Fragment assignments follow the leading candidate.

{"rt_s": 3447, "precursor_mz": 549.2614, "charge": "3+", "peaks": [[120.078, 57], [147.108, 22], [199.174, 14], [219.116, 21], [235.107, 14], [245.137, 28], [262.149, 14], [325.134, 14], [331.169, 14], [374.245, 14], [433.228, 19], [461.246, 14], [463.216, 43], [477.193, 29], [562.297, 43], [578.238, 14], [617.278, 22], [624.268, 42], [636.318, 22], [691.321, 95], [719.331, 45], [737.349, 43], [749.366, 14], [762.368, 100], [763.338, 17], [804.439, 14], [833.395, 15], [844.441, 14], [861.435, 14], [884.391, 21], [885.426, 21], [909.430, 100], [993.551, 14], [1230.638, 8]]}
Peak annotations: 120.078 = imm F | 147.108 = y1+ | 219.116 = internal FA | 262.149 = y2+ | 331.169 = y3-H2O+ | 461.246 = internal IFAE | 463.216 = y4+ | 477.193 = b4+ | 562.297 = y5+ | 624.268 = b5+ | 691.321 = y6+ | 719.331 = b6-H2O+ | 737.349 = b6+ | 762.368 = y7+ | 884.391 = b7+ | 909.430 = y8+
Match: YDTPFIFAEVNSDK
Confidence: 0.99
Also possible: none in contention
Molecular formula: C76H108N16O25
Bond coverage: 9 of 13
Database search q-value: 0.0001
Observed mass: 1644.762 Da
Order not shown by the fragments: Y1-P4, N11-S12

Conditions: Enzyme used for proteolysis: trypsin.